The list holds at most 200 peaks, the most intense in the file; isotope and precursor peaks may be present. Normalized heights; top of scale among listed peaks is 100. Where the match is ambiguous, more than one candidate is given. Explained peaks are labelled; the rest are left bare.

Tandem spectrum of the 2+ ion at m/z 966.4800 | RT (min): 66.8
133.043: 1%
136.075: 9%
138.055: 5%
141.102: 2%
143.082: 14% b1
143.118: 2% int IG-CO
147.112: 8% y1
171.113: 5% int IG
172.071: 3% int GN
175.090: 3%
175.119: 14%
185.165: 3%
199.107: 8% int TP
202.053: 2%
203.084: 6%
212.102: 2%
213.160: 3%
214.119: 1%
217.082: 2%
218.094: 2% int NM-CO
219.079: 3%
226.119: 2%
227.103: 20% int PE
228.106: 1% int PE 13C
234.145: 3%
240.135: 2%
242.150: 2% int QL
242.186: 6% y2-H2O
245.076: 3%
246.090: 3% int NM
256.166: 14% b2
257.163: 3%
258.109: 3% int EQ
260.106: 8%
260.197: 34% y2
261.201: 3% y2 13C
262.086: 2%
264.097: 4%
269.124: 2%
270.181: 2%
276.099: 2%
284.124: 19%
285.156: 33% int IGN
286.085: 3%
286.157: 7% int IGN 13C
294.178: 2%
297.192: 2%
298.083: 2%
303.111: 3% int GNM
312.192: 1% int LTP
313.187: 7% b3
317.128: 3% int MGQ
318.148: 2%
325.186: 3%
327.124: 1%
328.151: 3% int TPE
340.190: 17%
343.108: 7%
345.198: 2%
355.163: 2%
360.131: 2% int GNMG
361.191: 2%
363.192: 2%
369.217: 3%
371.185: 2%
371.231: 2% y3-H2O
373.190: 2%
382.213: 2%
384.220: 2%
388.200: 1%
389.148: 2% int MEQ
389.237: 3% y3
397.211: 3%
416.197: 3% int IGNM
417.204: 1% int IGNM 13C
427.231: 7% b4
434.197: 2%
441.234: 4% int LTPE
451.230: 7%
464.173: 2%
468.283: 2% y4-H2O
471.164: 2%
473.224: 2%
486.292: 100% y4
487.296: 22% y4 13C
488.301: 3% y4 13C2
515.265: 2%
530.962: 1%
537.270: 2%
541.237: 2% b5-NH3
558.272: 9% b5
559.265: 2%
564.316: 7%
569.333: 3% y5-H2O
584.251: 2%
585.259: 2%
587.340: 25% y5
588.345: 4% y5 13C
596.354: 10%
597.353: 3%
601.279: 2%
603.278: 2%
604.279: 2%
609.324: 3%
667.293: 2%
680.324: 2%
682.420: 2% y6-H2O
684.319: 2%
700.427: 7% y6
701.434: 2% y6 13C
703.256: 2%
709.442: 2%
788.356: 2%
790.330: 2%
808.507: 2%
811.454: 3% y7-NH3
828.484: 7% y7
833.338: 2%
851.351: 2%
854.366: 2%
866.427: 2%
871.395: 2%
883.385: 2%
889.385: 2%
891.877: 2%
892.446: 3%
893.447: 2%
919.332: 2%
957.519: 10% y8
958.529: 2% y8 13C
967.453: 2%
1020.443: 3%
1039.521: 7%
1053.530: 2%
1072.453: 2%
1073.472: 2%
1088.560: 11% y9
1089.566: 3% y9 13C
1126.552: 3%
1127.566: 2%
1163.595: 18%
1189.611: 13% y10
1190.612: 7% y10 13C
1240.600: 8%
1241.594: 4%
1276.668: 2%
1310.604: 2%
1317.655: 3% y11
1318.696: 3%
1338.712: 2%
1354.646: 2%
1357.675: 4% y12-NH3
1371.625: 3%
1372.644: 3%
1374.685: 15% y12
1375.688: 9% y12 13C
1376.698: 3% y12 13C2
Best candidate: [+43.0058]-VIGNMGQTMEQLTPELK, confident, 99%
Formula: C81H138N22O28S2 | Monoisotopic mass: 1930.9492 Da | Matched intensity: 59% | From protein: Apolipoprotein B-100 (APOB, P04114) | Protein positions: 491-507 | Precursor neutral mass: 1930.945 Da | Residues the ladder does not order: none

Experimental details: The sample comes from Homo sapiens. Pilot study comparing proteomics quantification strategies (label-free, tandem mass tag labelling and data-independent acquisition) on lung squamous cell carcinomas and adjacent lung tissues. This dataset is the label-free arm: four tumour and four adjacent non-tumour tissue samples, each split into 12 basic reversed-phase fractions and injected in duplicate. Recorded for this sample: material: lung tissue; clinical group: lung squamous cell carcinoma tumor; method: label-free LC-MS/MS, Q Exactive, basic reversed-phase fractionation; fraction: bRPLC fraction 02. Proteolytic enzyme: trypsin. Precursor fragmentation: HCD.